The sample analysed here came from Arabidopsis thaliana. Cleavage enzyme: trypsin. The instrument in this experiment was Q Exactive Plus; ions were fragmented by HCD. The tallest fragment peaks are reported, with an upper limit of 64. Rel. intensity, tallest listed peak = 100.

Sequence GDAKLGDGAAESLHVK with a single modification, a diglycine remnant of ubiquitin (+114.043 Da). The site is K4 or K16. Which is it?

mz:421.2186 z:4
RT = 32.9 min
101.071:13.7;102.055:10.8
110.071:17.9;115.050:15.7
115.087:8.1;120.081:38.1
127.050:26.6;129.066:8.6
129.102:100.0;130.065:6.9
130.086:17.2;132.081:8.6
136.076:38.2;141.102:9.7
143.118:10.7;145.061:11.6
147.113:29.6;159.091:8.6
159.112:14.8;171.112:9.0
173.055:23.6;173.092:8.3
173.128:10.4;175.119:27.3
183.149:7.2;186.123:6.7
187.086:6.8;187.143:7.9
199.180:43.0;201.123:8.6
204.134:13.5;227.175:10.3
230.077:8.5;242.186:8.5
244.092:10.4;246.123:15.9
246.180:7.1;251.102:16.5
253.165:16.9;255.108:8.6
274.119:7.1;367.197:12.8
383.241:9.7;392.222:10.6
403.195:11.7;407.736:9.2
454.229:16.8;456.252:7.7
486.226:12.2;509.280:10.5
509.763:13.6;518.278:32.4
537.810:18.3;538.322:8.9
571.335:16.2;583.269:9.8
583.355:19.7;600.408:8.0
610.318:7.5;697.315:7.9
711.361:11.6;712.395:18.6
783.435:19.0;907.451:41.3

Assigned site K4: GDAK(gg)LGDGAAESLHVK. It is K4, and not K16, that fits y1 at 147.113, y5 at 583.355 and y7 at 783.435.

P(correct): 0.99
Fragment matches:
129.102 → y1-H2O
147.113 → y1
173.055 → b2
583.355 → y5
783.435 → y7
712.395 → y6
110.071 → immonium H
130.086 → y1-NH3
486.226 → b4
145.061 → a2
711.361 → y13-NH3++
102.055 → immonium E
392.222 → y7++
244.092 → b3
383.241 → y3
230.077 → internal-GDG
456.252 → y9++
246.180 → y2